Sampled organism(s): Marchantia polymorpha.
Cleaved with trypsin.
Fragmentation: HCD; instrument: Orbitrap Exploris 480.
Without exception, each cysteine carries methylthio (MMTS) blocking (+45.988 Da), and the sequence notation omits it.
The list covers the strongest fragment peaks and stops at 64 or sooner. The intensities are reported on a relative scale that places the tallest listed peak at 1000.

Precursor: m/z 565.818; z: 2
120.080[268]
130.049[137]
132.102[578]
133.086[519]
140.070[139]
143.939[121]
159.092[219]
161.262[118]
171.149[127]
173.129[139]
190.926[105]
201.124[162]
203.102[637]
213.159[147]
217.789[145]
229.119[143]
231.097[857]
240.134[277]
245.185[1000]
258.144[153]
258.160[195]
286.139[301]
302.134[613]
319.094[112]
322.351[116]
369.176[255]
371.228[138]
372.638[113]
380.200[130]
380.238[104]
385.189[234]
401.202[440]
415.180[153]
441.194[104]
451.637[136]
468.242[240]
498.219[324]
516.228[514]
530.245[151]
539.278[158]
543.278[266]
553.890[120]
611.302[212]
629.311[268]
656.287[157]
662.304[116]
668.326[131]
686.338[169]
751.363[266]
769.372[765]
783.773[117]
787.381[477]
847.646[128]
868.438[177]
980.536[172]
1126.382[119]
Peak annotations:
| m/z | ion |
|---|---|
| 132.102 | y1 +L |
| 245.185 | y2 +L |
| 231.097 | b2 +TE |
| 302.134 | b3 +A |
| 401.202 | b4 +V |
| 516.228 | b5 +D |
| 629.311 | b6 +I |
| 686.338 | b7 +G |
| 787.381 | b8 +T |
| 498.219 | b5-18 |
| 611.302 | b6-18 |
| 668.326 | b7-18 |
| 769.372 | b8-18 |
| 868.438 | b9-18 |
| 203.102 | a2 |
| 173.129 | TV-28 internal |
| 201.124 | TV internal |
| 213.159 | VL internal |
| 229.119 | DI internal |
| 240.134 | GTV-18 internal |
| 258.144 | GTV internal |
| 286.139 | AVD internal |
| 371.228 | IGTV internal |
| 415.180 | EAVD internal |
Proposed peptide: TEAVDIGTVLL 0.99
Modifications: none
Cleavages seen: 9 of 10
Measured neutral mass: 1129.621 Da
Order not shown by the fragments: T1-E2